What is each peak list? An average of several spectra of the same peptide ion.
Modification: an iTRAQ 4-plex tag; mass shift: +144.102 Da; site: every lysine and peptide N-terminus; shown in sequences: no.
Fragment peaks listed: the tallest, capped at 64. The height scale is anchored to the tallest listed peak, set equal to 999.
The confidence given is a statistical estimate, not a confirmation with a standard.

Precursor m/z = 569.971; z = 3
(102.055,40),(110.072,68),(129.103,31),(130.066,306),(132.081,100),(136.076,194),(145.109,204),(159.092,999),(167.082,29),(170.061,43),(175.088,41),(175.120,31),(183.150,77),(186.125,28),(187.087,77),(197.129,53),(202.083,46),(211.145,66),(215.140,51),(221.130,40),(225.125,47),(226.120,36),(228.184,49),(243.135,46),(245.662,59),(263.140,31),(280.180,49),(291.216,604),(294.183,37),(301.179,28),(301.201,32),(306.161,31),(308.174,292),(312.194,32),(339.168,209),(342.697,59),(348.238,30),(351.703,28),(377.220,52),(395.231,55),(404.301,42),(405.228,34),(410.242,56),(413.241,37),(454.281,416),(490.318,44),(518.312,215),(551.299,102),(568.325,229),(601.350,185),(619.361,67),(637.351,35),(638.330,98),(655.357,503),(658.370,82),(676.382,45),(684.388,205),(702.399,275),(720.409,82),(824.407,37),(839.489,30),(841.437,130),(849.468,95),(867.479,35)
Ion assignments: {"136.08": "Y immonium", "145.11": "cleaved tag", "159.09": "W immonium", "183.15": "PI-CO internal", "197.13": "IT-H2O internal", "202.08": "SN internal", "211.15": "PI internal", "215.14": "IT internal", "280.18": "a1", "291.22": "y1", "294.18": "PIT-H2O internal", "308.17": "b1", "312.19": "PIT internal", "405.23": "b2", "413.24": "PITT internal", "454.28": "y2", "490.32": "a3", "518.31": "b3", "551.30": "y3-NH3", "568.33": "y3", "601.35": "b4-H2O", "619.36": "b4", "637.35": "y4-H2O", "638.33": "y4-NH3", "655.36": "y4", "702.40": "b5-H2O", "720.41": "b5", "824.41": "y5-NH3", "839.49": "a6", "841.44": "y5", "849.47": "b6-H2O", "867.48": "b6"}
Candidate sequences: {"YPITTFWSNYK": "99%"}
Modified residues: only the fixed ones
Explained intensity: 72%
Residues the ladder does not order: none

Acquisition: Biological source: Plasmodium falciparum. Which fragmentation method? HCD.